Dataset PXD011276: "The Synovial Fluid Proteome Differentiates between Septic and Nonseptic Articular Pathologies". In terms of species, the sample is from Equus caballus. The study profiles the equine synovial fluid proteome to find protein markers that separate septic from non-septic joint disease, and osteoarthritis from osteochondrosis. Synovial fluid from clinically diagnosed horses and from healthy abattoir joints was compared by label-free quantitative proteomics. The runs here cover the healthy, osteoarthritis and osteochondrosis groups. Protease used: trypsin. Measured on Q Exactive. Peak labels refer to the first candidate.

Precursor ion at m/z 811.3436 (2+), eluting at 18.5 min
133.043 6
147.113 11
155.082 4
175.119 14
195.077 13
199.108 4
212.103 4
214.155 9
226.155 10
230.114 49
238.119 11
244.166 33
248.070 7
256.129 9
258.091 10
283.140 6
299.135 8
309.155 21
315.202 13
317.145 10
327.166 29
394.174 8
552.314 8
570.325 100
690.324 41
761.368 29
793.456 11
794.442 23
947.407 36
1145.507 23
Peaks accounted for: 133.043 (C(cam) immonium); 147.113 (y1); 212.103 (b2-H2O); 230.114 (b2); 299.135 (b3-H2O); 317.145 (b3); 394.174 (y3); 690.324 (y6); 947.407 (y8); 1145.507 (y10)
Assignment: TQSC(cam)PTPC(cam)PAQC(cam)SK
Confidence: very high
Modifications: carbamidomethylation on C4, carbamidomethylation on C8 and carbamidomethylation on C12
Chemical formula: C63H104N20O24S3
Calculated monoisotopic mass: 1620.6694 Da
Mass error: +2.0 ppm
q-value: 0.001
Species: Equus caballus
Peptide ends: one end was not made by the enzyme
Residues whose order the peaks leave open: T1-Q2, P5-T6, P7-C8, P9-Q11, C12-S13